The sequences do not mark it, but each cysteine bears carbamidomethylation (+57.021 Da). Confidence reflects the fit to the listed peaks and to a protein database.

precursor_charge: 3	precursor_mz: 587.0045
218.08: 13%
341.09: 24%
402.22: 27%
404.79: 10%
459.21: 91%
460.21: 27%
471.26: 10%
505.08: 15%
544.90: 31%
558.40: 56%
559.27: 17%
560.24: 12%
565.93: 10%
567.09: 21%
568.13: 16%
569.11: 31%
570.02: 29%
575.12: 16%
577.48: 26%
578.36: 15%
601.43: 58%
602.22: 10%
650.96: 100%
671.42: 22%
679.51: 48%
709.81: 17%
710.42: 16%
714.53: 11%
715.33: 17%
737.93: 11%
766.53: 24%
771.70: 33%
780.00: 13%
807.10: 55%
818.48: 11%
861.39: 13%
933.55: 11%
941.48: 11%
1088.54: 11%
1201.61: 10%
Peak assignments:
mz,ion
218.08,y2 +AK
402.22,y4 +AL
459.21,y5 +G
558.40,y6 +V
671.42,y7 +L
818.48,y8 +F
933.55,y9 +D
709.81,y14++
766.53,y15++ +I
341.09,b3 +VQI
941.48,b9
471.26,b9++
1088.54,b10 +F
544.90,b10++
1201.61,b11 +L
601.43,b11++
650.96,b12++ +V
679.51,b13++ +G
715.33,b14++ +A
771.70,b15++ +L
807.10,b16++ +A
404.79,b8-H2O++
460.21,y5 iso1
559.27,y6 iso1
Best match: VQIPTSSLDFLVGALAK
Confidence: very high
PTMs: none; Formula: C81H135N19O24; Calculated monoisotopic mass: 1757.9927 Da; Mass error: -0.6 ppm; Explained intensity: 74%; Bonds covered: 11 of 16; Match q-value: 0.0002; Neutral mass: 1757.992 Da; Residues whose order the peaks leave open: V1-Q2, P4-L8

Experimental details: The protein sample was treated with trypsin for digestion. Peptides were fragmented with CID. MS2 resolution: low (0.5 m/z tolerance).